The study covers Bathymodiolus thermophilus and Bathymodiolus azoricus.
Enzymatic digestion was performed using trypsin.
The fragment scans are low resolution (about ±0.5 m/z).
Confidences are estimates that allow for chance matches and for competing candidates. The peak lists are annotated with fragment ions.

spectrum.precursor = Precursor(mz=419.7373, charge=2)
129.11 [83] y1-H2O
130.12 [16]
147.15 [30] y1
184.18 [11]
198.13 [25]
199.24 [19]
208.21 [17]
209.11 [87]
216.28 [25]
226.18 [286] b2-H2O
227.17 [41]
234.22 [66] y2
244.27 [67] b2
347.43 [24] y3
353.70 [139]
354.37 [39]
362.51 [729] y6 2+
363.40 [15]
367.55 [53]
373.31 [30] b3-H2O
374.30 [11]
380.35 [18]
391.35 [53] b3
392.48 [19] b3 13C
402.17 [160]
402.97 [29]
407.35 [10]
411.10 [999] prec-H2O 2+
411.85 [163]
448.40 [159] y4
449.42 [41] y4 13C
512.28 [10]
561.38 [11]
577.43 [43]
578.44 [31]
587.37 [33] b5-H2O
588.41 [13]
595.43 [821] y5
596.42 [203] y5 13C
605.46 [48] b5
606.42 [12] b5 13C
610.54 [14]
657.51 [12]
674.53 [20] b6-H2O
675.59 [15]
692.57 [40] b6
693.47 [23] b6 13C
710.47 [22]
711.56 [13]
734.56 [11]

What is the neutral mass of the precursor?
837.460 Da, where the mass equals 2 times (m/z − 1.00728).

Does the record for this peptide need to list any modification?
No reportable modification.

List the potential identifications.
DKFTISK
Match confidence: 99%

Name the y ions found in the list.
y1, y2, y3, y4, y5 and y6.

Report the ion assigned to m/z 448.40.
m/z 448.40 is labelled y4, which refers to the last 4 residues (TISK), charge 1+.

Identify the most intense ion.
The annotation at m/z 411.10 is prec-H2O 2+, which stands for the whole peptide after loss of water.